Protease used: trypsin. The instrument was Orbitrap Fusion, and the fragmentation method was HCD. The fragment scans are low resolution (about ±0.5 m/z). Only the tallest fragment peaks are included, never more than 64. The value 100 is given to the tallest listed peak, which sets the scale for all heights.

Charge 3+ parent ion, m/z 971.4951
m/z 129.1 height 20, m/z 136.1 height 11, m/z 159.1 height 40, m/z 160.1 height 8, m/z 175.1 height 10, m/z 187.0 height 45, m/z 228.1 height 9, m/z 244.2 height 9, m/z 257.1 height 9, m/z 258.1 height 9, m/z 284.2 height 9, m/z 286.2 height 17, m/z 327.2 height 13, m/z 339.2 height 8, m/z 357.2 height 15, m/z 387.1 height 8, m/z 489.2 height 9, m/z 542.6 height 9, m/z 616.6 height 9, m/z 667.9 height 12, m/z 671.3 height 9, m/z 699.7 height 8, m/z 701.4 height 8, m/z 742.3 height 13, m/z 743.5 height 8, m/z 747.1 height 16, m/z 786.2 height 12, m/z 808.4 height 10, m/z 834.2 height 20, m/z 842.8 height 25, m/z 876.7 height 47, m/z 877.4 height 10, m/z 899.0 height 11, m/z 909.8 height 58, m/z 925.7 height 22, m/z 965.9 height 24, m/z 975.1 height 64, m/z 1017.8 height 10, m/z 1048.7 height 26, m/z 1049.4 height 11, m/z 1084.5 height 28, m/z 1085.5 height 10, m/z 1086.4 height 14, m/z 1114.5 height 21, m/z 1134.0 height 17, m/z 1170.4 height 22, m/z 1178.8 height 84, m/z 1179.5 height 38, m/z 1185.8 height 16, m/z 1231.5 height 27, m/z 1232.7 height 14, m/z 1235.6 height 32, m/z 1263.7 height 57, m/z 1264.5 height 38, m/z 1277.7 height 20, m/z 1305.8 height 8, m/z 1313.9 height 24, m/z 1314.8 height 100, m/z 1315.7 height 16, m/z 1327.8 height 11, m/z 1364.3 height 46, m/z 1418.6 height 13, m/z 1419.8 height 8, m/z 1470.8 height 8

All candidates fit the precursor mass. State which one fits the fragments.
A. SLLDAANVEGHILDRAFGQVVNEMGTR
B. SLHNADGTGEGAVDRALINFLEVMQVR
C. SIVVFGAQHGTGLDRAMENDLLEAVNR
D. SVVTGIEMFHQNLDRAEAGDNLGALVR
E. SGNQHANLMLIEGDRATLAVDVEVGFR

Answer: D

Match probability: 99%
Identified fragments: {"1178.8": "y21^2+", "975.1": "y18^2+", "909.8": "y25^3+", "1263.7": "y23^2+ or b24^2+", "876.7": "y24^3+", "187.0": "b2", "159.1": "a2", "1048.7": "y19^2+", "1114.5": "y11", "1134.0": "b21-H2O^2+", "286.2": "b3", "1185.8": "y12", "1086.4": "b20^2+", "742.3": "y7", "175.1": "y1", "671.3": "y13^2+", "257.1": "y2-NH3", "699.7": "y19^3+"}